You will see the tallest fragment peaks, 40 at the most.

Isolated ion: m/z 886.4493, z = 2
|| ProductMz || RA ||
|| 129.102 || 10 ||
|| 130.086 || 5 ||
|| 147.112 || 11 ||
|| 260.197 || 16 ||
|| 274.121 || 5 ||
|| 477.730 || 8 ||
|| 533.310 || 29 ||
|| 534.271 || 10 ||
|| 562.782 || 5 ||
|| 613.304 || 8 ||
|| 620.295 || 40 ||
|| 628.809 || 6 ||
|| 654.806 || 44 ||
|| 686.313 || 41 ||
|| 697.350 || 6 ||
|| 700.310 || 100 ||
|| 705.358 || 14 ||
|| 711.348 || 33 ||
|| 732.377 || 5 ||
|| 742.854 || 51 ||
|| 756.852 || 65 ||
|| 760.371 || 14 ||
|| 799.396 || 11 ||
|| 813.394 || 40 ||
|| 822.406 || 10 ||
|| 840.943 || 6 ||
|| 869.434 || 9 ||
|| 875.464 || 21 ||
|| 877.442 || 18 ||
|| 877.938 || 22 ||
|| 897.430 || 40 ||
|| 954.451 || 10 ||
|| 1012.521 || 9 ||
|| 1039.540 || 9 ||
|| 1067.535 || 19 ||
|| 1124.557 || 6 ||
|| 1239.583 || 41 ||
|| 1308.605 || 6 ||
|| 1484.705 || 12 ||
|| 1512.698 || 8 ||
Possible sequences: {"GAAQREFHGLGDC(+57.02)IIK": 0.99}
Modifications: carbamidomethylation on C13
Calculated monoisotopic mass: 1770.8835 Da
Intensity explained: 74%
Bond coverage: 10 of 15
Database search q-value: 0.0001
Protein: ADP/ATP translocase 1 (SLC25A4, P12235)
Location: 148-163
Residues whose order the peaks leave open: G1-E6
What each peak is: 129.10 (y1-H2O), 130.09 (y1-NH3), 147.11 (y1), 260.20 (y2), 274.12 (C(+57.02)I internal), 477.73 (b9 2+), 533.31 (y4), 534.27 (b10 2+), 562.78 (b11 2+), 613.30 (b6), 620.30 (b12 2+), 700.31 (b13 2+), 705.36 (y6), 732.38 (a7), 756.85 (b14 2+), 760.37 (b7), 813.39 (b15 2+), 869.43 (a8), 875.46 (y8), 877.44 (precursor-H2O 2+), 877.94 (precursor-NH3 2+), 897.43 (b8), 954.45 (b9), 1012.52 (y9), 1039.54 (a10), 1067.54 (b10), 1124.56 (b11), 1239.58 (b12), 1484.71 (a14), 1512.70 (b14)

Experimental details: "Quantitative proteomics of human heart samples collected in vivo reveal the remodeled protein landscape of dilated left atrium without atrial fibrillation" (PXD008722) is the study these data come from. Origin (species): Homo sapiens. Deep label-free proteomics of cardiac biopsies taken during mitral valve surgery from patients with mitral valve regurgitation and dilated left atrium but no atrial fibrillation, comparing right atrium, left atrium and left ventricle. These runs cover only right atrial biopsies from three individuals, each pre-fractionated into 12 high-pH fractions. Sample conditions: material: right atrium biopsy; clinical group: mitral valve regurgitation; fraction: 3. Proteolysis: trypsin. Fragmentation: HCD; instrument: Q Exactive.